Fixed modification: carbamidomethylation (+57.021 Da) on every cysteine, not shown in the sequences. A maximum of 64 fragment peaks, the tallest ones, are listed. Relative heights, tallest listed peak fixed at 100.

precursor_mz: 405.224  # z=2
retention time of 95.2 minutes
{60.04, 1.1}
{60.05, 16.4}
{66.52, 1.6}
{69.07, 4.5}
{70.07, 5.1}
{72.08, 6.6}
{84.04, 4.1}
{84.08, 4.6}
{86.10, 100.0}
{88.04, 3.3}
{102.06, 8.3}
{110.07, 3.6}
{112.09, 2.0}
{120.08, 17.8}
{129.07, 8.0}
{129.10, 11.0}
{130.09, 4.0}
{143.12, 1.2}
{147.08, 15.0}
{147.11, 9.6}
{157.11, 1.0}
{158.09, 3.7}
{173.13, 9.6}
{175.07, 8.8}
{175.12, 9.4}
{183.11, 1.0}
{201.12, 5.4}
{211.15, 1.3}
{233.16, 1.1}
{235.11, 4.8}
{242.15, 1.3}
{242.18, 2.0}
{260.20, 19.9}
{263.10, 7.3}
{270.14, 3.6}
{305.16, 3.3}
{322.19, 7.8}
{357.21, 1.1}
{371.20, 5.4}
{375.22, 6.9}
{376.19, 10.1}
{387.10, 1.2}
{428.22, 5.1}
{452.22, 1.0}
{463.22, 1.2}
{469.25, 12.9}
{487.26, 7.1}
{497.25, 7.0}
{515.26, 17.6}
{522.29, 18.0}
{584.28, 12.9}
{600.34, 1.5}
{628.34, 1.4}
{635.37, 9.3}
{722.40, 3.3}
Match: SSIFDLK
Confidence: 99%
Chemical formula: C37H60N8O12; Bond coverage: 6 of 6; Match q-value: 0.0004; Organism: Plasmodium berghei; Neutral mass: 808.433 Da; Order taken from the database: none
Peak labels: 147.11: y1, 260.20: y2, 375.22: y3, 522.29: y4, 635.37: y5, 722.40: y6, 175.07: b2, 129.10: y1-H2O, 130.09: y1-NH3, 242.18: y2-H2O, 357.21: y3-H2O, 270.14: b3-H2O, 60.05: a1, 147.08: a2, 173.13: SI-CO internal, 183.11: SI-H2O internal, 201.12: SI internal, 235.11: FD-CO internal, 263.10: FD internal, 376.19: IFD internal, 463.22: SIFD internal, 84.08: imm. K-NH3, 86.10: imm. L/I, 88.04: imm. D, 120.08: imm. F
Apparently also in the isolation window: RVDGSIDFFR (3+), giving 175.12: y1, 322.19: y2, 371.20: b3, 428.22: b4, 469.25: y3, 515.26: b5, 584.28: y4, 628.34: b6

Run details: Cleaved with trypsin. What were the spectra measured on? Q Exactive Plus.